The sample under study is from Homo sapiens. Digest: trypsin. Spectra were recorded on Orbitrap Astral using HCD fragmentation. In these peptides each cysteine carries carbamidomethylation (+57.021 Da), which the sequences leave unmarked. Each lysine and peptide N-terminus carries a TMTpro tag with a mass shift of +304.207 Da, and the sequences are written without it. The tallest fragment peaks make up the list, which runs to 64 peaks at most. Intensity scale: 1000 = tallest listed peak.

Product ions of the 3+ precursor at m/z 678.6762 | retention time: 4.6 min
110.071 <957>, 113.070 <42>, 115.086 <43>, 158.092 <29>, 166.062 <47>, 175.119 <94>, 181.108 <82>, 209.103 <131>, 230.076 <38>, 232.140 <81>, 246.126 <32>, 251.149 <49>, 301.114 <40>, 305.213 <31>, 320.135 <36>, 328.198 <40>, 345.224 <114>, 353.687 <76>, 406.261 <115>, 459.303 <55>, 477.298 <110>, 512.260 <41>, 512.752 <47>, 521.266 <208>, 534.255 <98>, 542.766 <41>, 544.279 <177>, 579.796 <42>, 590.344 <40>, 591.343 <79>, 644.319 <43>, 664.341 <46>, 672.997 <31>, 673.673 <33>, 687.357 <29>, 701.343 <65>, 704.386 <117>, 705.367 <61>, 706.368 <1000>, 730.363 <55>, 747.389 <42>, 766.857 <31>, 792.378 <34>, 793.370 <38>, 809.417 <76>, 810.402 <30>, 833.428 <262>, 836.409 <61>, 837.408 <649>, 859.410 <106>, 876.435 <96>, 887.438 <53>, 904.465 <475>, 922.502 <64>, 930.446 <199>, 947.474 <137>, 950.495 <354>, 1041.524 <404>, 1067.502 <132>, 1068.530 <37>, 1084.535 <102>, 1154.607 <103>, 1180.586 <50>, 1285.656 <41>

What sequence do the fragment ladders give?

The precursor ion at m/z 678.6762 carries charge 3+, so its neutral mass is 2033.007 Da.

Beginning at water plus a proton (19.018), read the y ions from the C-terminus:
y1 175.119: +156.101 = R
y2 232.140: +57.021 = G
y3 345.224: +113.084 = L/I
y? 747.389: +402.165 = a gap, not read here
y? 876.435: +129.046 = E
y? 947.474: +71.039 = A
y? 1084.535: +137.061 = H
The whole peptide (MH+) lies 949.48 above the last y ion, matching a gap, not read here

b ions read from the N-terminal end; the starting point is a proton (1.007):
b1 406.261: +405.254 = T with the terminal +304.21
b2 477.298: +71.037 = A
b3 591.343: +114.045 = N
b4 706.368: +115.025 = D
b5 837.408: +131.040 = M
b6 950.495: +113.087 = L/I

Reading, N- to C-terminus: TANDMLHAE<gap 402.165>LGR (unresolved stretches are given as masses). L stands for leucine or isoleucine, which have the same mass.

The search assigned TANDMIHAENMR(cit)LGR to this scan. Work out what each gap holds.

402.165: NMR(cit), 402.169 by calculation
Calculated mass 2033.011 Da; observed 2033.007 Da.

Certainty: 90%
Peak identities:
110.071: immonium H
158.092: y1-NH3
175.119: y1
181.108: internal HA-CO
209.103: internal HA
230.076: internal ND
232.140: y2
251.149: internal IH
301.114: internal AND
305.213: intact tag
328.198: y3-NH3
345.224: y3
406.261: b1
477.298: b2
534.255: y9-NH3²⁺
542.766: y9²⁺
544.279: b7²⁺
579.796: b8²⁺
591.343: b3
644.319: b9²⁺
672.997: p-NH3³⁺
701.343: b10²⁺
706.368: b4
730.363: y6-NH3
747.389: y6
766.857: b11²⁺
809.417: a5
837.408: b5
859.410: y7-NH3
876.435: y7
922.502: a6
930.446: b14²⁺
947.474: y8
950.495: b6
1067.502: y9-NH3
1084.535: y9
1180.586: y10-NH3